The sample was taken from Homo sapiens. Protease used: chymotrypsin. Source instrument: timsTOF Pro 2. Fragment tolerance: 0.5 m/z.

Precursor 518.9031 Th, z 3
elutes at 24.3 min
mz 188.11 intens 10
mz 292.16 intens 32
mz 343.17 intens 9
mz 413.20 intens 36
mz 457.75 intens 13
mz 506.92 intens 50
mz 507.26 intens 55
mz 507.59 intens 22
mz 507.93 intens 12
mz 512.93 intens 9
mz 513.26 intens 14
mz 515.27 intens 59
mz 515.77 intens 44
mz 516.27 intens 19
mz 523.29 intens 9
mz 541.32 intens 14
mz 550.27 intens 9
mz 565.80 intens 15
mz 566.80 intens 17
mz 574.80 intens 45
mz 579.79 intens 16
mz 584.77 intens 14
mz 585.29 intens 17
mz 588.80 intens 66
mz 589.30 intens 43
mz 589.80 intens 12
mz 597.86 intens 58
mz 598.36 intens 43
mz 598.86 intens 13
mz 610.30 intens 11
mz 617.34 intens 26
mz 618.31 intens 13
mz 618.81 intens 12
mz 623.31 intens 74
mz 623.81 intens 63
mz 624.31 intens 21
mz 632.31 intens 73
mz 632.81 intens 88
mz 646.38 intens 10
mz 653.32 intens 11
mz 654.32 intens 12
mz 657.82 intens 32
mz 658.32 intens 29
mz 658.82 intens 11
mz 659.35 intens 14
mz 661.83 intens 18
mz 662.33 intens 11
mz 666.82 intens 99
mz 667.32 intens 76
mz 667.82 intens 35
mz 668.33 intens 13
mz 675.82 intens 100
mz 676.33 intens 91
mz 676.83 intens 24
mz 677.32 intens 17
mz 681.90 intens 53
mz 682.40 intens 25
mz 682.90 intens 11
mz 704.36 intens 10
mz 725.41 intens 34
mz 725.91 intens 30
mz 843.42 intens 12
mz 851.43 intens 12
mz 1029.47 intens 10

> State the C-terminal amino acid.
Tryptophan (W)

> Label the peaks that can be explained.
292.16 y2
617.34 b5
843.42 b7
457.75 b8^2+
1029.47 b9
515.27 b9^2+
588.80 b10^2+
632.31 b11^2+
675.82 b12^2+
579.79 b10-H2O^2+
513.26 precursor-H2O^3+
618.31 b5 isotope

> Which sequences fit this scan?
1. NRKSMPEADFSSW | 0.99